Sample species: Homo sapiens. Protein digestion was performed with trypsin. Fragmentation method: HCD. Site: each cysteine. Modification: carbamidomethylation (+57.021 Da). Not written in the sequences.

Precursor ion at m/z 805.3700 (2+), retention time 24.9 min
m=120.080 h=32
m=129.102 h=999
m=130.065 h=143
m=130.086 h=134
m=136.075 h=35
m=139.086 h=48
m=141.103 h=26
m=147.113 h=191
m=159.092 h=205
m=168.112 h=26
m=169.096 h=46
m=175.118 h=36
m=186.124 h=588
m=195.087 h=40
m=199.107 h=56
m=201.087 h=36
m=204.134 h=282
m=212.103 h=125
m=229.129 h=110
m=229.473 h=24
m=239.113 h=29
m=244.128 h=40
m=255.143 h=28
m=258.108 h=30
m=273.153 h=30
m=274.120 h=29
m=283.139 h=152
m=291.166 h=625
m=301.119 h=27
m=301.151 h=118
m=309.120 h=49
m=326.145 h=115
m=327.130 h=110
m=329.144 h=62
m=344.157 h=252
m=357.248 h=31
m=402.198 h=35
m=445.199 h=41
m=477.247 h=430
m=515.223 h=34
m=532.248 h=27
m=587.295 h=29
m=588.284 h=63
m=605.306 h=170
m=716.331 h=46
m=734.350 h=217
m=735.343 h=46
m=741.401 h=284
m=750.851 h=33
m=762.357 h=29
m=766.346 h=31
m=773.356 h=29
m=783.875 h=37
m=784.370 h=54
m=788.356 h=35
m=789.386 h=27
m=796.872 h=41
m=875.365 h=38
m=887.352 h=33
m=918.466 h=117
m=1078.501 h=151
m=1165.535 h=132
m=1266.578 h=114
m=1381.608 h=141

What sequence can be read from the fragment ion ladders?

Precursor (2+) at m/z 805.3700: neutral mass 1608.725 Da.

The y ions, taken from the C-terminus, build up from water plus a proton (19.018):
y1 147.113: +128.095 = K
y2 204.134: +57.021 = G
y3 291.166: +87.032 = S
y4 477.247: +186.081 = W
y5 605.306: +128.059 = Q
y6 734.350: +129.044 = E
y8 918.466: +184.116 = a gap that may be A + L/I (this step gives no order)
y9 1078.501: +160.035 = C(+57.02)
y10 1165.535: +87.034 = S
y11 1266.578: +101.043 = T
y12 1381.608: +115.030 = D
MH+ exceeds the last y ion by 228.12, corresponding to a gap that may be D + L/I, or E + V (this step gives no order)

Series: b; read from: N-terminus; start: a proton (1.007):
b2 229.129: +228.122 = a gap that may be D + L/I, or E + V (this step gives no order)
b3 344.157: +115.028 = D
b4 445.199: +101.042 = T

Combined: [228.122 Da]DTSC[184.116 Da]EQWSGK. These steps give only the mass of each gap.

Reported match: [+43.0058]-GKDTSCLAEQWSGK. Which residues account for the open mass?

Gap 228.122 -> [+43.0058]-GK (228.122)
Gap 184.116 -> LA (184.121)
Its calculated mass is 1608.720 Da, and the precursor gives 1608.725.

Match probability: 0.99
Labelled peaks:
129.102	y1-H2O
130.086	y1-NH3
147.113	y1
159.092	immonium W
186.124	y2-H2O
201.087	int AE
204.134	y2
212.103	b2-NH3
229.129	b2
244.128	int KD
258.108	int EQ
273.153	y3-H2O
274.120	int CL
291.166	y3
326.145	b3-H2O
327.130	b3-NH3
329.144	int AEQ
344.157	b3
445.199	b4
477.247	y4
515.223	int AEQW
587.295	y5-H2O
588.284	y5-NH3
605.306	y5
716.331	y6-H2O
734.350	y6
788.356	y7-NH3
918.466	y8
1078.501	y9
1165.535	y10
1266.578	y11
1381.608	y12